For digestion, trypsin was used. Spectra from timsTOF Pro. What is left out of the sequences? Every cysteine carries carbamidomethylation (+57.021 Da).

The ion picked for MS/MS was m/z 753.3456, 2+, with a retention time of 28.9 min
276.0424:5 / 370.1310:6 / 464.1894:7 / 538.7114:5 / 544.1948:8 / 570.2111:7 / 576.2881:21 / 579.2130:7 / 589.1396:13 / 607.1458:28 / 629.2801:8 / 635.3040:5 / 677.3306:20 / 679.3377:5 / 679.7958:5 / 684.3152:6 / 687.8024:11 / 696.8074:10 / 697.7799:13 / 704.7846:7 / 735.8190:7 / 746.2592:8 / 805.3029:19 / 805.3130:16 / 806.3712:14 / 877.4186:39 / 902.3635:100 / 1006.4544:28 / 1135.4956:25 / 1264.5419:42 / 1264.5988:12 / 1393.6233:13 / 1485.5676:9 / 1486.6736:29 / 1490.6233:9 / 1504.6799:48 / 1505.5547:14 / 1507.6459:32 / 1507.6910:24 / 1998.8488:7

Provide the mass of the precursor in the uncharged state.
The neutral mass is 1504.677 Da, from (m/z − 1.00728) × 2.

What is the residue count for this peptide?
A total of 12 residues.

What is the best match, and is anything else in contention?
IQEEEAETWQSR [0.99]

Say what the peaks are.
y4	576.29
y5 +T	677.33
y6 +E	806.37
y7 +A	877.42
y8 +E	1006.45
y9 +E	1135.50
y10 +E	1264.54
y11^2 +Q	696.81
b5	629.28
y11-H2O^2	687.80

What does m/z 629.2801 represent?
mz=629.2801; ion=b5; description=the first 5 residues (IQEEE), charge 1+